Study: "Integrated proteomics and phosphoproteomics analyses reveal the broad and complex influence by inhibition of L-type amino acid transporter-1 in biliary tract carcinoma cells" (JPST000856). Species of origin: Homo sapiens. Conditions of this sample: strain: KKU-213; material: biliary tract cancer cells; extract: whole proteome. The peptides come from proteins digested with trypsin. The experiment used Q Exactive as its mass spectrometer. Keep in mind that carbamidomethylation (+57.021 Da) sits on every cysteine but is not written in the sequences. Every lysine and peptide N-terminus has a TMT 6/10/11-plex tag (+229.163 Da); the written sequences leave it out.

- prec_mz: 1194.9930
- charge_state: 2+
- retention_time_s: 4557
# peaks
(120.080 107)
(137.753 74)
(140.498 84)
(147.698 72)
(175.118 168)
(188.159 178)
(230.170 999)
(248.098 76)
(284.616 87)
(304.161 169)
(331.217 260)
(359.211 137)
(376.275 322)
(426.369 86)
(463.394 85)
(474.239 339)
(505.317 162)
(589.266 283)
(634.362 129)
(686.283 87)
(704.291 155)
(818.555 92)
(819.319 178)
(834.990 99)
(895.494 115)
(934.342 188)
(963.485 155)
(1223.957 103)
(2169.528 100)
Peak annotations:
mz,ion
120.080,imm(F)
230.170,tag ion
331.217,a1+
359.211,b1+
376.275,y1+
474.239,b2+
505.317,y2+
589.266,b3+
634.362,y3+
686.283,b4-H2O+
704.291,b4+
819.319,b5+
934.342,b6+
963.485,y6+
Peptide call: EDDDDDDFDDEEAEEK (prob. 0.99)
Modifications: only the fixed ones | Elemental formula: C91[13C]8H143N19[15N]2O47 | Share of listed intensity explained: 69% | Backbone bonds with an ion: 10 of 15 | Source protein: Nucleophosmin (NPM1, P06748) | Measured neutral mass: 2387.971 Da | Specificity: one end was not made by the enzyme | Order taken from the database: D7-D10, E11-A13